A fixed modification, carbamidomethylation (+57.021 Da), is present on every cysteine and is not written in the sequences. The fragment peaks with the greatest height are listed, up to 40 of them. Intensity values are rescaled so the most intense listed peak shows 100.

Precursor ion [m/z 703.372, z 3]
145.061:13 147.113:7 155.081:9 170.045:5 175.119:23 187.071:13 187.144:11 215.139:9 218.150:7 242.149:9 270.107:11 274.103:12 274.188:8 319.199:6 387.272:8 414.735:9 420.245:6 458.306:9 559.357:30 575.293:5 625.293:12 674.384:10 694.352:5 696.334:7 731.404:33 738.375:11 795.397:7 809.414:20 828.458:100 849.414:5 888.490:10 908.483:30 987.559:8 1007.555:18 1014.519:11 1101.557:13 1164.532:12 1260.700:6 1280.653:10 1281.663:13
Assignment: ITGTDHIAVVSGEPGDTALVR
Estimated confidence: 0.99
Modified residues: none
Formula: C90H150N26O32
Calculated mass: 2107.0909 Da
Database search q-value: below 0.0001
Peaks accounted for: 828.458 is y8; 731.404 is y7; 559.357 is y5; 908.483 is b9; 175.119 is y1; 809.414 is b8; 1007.555 is b10; 187.071 is int(GE); 1281.663 is b13 13C; 1101.557 is y11; 145.061 is int(SG); 274.103 is int(GTD); 625.293 is b6; 187.144 is a2; 270.107 is int(PGD); 738.375 is b7; 1014.519 is y10; 1280.653 is b13; 674.384 is y6; 155.081 is int(PG); 215.139 is b2; 458.306 is y4; 414.735 is y8(2+); 387.272 is y3; 274.188 is y2

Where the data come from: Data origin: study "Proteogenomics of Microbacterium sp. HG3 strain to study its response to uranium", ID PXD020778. Sample: Microbacterium sp. Sample conditions: strain: HG3. Cleavage enzyme: trypsin. MS used: Q Exactive HF.